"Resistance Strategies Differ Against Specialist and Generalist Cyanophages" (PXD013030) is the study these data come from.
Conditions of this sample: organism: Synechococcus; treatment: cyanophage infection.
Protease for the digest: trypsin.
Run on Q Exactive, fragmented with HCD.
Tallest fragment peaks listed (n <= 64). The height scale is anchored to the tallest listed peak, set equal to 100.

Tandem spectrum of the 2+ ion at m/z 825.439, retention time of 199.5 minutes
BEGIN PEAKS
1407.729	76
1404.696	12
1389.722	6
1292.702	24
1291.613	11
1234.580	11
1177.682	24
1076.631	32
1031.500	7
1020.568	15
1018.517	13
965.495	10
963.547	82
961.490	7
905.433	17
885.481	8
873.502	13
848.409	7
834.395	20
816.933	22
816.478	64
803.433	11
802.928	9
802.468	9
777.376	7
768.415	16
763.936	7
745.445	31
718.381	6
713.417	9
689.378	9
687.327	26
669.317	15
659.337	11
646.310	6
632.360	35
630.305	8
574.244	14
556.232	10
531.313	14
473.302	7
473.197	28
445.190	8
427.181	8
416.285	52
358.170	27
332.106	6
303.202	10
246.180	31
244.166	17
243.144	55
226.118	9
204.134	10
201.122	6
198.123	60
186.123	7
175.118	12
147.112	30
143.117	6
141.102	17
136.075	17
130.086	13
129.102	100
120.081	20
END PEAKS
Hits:
- (cam)-GKDDTLFALTDGIVK: 70%
- GK(cam)DDTLFALTDGIVK: 15%
What each peak is for the first candidate: {"120.081": "imm. F", "129.102": "y1-H2O", "130.086": "y1-NH3", "147.112": "y1", "226.118": "b2-NH3", "243.144": "b2", "246.180": "y2", "332.106": "internal DDT", "358.170": "b3", "416.285": "y4", "445.190": "internal DDTL", "473.197": "b4", "531.313": "y5", "556.232": "b5-H2O", "574.244": "b5", "632.360": "y6", "646.310": "b12 2+", "659.337": "a6", "669.317": "b6-H2O", "687.327": "b6", "745.445": "y7", "768.415": "y14 2+", "816.478": "y8", "834.395": "b7", "905.433": "b8", "963.547": "y9", "1018.517": "b9", "1076.631": "y10", "1177.682": "y11", "1234.580": "b11", "1291.613": "b12", "1292.702": "y12", "1389.722": "y13-H2O", "1404.696": "b13", "1407.729": "y13"}